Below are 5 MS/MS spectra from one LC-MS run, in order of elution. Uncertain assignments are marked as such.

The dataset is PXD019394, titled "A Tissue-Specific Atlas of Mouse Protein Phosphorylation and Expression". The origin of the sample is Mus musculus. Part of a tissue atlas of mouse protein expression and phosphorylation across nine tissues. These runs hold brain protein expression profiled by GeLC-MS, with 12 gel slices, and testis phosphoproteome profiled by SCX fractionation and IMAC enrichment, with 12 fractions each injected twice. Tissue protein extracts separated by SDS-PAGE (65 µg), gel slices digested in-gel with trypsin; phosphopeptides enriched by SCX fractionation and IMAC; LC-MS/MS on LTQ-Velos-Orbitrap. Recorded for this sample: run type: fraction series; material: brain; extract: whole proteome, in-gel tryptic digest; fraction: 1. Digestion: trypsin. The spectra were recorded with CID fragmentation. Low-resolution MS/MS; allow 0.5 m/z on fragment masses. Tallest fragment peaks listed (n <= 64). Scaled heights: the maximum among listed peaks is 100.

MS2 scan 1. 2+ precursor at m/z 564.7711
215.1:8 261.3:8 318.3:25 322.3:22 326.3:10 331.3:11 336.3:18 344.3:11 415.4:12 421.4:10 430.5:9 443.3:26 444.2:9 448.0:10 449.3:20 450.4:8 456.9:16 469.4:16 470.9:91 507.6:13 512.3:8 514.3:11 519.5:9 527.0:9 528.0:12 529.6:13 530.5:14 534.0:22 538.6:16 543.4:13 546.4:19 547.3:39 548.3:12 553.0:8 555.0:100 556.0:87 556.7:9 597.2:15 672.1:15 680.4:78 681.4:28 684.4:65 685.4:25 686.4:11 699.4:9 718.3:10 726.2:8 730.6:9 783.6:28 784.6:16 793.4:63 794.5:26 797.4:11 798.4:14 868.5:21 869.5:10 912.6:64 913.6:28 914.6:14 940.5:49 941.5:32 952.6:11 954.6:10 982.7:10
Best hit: TSFLDD[Carbamidomethyl]AFR (prob. 0.65); or TSFLD[Carbamidomethyl]DAFR (prob. 0.05)
The peaks do not settle the modification site.
Marked peaks for the first candidate: b3-H2O+ (318.3), y2+ (322.3), b3+ (336.3), b4+ (449.3), y7++ (470.9), y8++ (514.3), b5-H2O+ (546.4), y5+ (680.4), y5+ iso1 (681.4), b6-H2O+ (718.3), y6+ (793.4), y6+ iso1 (794.5), y7+ (940.5), y7+ iso1 (941.5), b8+ (954.6)

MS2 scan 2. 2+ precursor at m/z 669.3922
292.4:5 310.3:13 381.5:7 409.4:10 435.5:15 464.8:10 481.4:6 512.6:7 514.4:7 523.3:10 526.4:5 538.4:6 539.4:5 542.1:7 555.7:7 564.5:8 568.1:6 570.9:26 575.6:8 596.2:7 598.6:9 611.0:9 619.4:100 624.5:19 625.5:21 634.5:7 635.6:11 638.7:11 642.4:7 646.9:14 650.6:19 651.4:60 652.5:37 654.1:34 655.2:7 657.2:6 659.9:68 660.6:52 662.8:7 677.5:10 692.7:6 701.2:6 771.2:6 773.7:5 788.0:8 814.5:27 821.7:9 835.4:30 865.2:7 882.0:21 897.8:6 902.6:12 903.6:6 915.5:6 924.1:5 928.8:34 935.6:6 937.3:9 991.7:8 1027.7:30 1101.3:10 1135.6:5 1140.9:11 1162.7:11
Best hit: VPIVNHLEFLR as its M+1 isotope (prob. 0.99)
Explained intensity: 45%
Marked peaks: b3-H2O+ (292.4), b3+ (310.3), a4+ (381.5), b4+ (409.4), y3+ (435.5), y7++ (464.8), y8++ (514.4), b5+ (523.3), y4+ (564.5), y9++ (570.9), y10++ (619.4), b6-H2O+ (642.4), precursor-H2O++ (659.9), y5+ (677.5), b7+ (773.7), y6+ (814.5), b8+ (902.6), b8+ iso1 (903.6), y7+ (928.8), y8+ (1027.7), y9+ (1140.9), b10+ (1162.7)

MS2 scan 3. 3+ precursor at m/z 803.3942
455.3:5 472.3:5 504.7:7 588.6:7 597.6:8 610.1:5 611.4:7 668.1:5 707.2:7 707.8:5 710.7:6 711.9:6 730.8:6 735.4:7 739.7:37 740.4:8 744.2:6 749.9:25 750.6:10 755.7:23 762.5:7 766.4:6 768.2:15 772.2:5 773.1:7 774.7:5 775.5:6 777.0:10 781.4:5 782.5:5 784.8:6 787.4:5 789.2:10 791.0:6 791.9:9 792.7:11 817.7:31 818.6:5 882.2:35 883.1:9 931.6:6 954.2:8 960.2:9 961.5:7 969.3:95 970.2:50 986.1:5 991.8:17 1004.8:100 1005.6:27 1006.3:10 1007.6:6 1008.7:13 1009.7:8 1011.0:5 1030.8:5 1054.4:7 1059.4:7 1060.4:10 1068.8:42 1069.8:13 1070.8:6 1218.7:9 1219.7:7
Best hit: SGQQAC[Propionamide]EGVGSFLLYSVHEGIR (prob. 0.40)
Marked peaks: b5+ (472.3), y5+ (611.4), y13++ (739.7), y20+++ (755.7), y14++ (789.2), y15++ (817.7), y16++ (882.2), y17++ (969.3), y18++ (1004.8), y19++ (1068.8)

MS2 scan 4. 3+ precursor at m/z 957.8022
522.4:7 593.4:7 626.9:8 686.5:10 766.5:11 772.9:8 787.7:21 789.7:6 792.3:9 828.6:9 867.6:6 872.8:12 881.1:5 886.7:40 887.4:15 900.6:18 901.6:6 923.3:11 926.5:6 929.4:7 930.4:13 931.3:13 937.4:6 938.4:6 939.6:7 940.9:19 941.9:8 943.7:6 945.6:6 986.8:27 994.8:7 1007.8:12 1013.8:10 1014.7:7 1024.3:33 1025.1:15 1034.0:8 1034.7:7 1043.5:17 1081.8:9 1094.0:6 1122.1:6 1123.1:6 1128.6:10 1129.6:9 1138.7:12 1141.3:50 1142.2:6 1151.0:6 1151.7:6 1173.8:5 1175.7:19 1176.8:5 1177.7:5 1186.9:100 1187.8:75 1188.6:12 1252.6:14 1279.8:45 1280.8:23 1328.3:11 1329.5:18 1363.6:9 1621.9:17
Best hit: TLVGEPLDPDQDLQEADILTYNYVK with a sodium ion in place of a proton (+21.982 Da); the site is not settled (prob. 0.90)
Marked peaks: y5+ (686.5), y6+ (787.7), b16++ (872.8), y7+ (900.6), y7+ iso1 (901.6), b18++ (986.8), y8+ (1013.8), y8+ iso1 (1014.7), y17++ (1024.3), b19++ (1043.5), y18++ (1081.8), b20++ (1094.0), y9+ (1128.6), y20-H2O++ (1177.7), y20++ (1186.9), y22++ (1279.8), y23++ (1329.5), b24++ (1363.6)

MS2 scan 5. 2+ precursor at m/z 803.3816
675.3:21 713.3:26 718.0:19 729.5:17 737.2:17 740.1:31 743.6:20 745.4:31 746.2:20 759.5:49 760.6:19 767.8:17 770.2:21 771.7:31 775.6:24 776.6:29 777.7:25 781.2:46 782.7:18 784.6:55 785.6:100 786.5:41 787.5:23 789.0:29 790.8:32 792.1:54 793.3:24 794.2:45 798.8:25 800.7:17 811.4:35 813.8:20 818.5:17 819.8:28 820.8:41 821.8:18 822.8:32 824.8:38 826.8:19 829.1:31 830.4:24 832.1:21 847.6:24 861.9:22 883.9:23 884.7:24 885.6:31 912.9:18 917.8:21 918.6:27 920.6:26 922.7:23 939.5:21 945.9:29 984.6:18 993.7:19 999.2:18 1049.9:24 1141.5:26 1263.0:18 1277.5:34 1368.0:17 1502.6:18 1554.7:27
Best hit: TYAEPLTAAMVEFY (prob. 0.40)
Marked peaks: b6+ (675.3), y6+ (759.5), y6+ iso1 (760.6), b7+ (776.6), precursor-H2O++ (794.2), y7+ (830.4), b8+ (847.6), b9+ (918.6), y10+ (1141.5), b12+ (1277.5)